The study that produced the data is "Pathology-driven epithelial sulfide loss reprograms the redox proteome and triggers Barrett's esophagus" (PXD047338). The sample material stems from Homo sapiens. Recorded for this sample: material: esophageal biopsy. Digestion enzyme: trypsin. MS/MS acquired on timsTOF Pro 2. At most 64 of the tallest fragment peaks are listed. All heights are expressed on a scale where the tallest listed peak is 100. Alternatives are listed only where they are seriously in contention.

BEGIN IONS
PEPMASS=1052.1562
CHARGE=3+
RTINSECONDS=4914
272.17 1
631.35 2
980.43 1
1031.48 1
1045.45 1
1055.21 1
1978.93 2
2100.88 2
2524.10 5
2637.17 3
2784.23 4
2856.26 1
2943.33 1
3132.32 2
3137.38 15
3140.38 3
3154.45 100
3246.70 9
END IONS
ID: VLSAM[Oxidation]INSNDDN[Deamidated]GVLAGNWSGTYTGGRDPR (0.30); else VLSAM[Oxidation]IN[Deamidated]SNDDNGVLAGNWSGTYTGGRDPR (0.10); else VLSAM[Oxidation]INSNDDNGVLAGN[Deamidated]WSGTYTGGRDPR (0.05); else VLSAM[Oxidation]INSN[Deamidated]DDNGVLAGNWSGTYTGGRDPR (0.05)
Too few site-determining ions to place the modification firmly.
What each peak is (best match): 272.17 y2+, 631.35 b6+, 1978.93 y19+, 2524.10 y24+, 2637.17 y25+, 2784.23 y26+, 3154.45 p+